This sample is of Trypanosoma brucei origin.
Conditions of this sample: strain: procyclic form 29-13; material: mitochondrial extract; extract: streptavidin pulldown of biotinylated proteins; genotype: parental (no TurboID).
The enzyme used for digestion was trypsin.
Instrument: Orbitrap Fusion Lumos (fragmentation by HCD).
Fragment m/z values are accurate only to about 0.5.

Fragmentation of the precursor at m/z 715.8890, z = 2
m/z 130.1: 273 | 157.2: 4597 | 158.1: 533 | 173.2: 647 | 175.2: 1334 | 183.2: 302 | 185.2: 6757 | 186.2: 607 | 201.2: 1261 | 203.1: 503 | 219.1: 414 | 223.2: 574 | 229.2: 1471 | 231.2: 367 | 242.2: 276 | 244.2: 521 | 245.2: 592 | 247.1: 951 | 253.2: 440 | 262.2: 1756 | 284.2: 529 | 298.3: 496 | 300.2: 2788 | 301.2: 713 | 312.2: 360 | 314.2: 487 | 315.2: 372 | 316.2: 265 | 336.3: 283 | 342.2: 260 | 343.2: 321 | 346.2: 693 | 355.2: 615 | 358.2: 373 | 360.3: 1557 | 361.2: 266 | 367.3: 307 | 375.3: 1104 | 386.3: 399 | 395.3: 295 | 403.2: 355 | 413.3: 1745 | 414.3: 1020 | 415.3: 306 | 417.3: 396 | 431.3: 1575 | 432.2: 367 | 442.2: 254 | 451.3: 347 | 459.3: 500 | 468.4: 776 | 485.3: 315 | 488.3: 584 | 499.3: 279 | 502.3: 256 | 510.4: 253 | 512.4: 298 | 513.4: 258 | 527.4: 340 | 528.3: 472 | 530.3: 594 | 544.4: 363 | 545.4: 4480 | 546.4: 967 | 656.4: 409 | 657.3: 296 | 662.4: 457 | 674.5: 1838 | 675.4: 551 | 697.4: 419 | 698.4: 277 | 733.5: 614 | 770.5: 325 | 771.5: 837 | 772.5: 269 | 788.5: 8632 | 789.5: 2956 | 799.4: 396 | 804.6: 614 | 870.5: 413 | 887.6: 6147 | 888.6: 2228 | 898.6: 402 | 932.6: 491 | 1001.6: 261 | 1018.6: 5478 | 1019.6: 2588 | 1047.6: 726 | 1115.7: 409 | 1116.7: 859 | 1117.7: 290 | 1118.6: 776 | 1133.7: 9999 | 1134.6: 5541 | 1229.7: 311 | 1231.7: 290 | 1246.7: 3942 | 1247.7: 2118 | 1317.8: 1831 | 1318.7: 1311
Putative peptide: IAIDMVNEGLISR 99%
Elemental formula: C61H107N17O20S; Calculated mass: 1429.7599 Da; Explained intensity: 72%; Cleavages seen: 12 of 12; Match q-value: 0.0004; Protein's organism: Trypanosoma brucei; Order taken from the database: none
Assigned peaks: a2 (157.2), y1 (175.2), b2 (185.2), y2-18 (244.2), y2-17 (245.2), y2 (262.2), b3 (298.3), y3-17 (358.2), y3 (375.3), b4-18 (395.3), b4 (413.3), y4 (488.3), b5 (544.4), y5 (545.4), y5+i (546.4), y6-18 (656.4), y6 (674.5), y6+i (675.4), y7-18 (770.5), y7-17 (771.5), y7-17+i (772.5), y7 (788.5), y7+i (789.5), y8-17 (870.5), y8 (887.6), y8+i (888.6), y9-17 (1001.6), y9 (1018.6), y9+i (1019.6), y10-18 (1115.7), y10-17 (1116.7), y10-17+i (1117.7), y10 (1133.7), y10+i (1134.6), y11-17 (1229.7), y11 (1246.7), y11+i (1247.7), y12 (1317.8), y12+i (1318.7)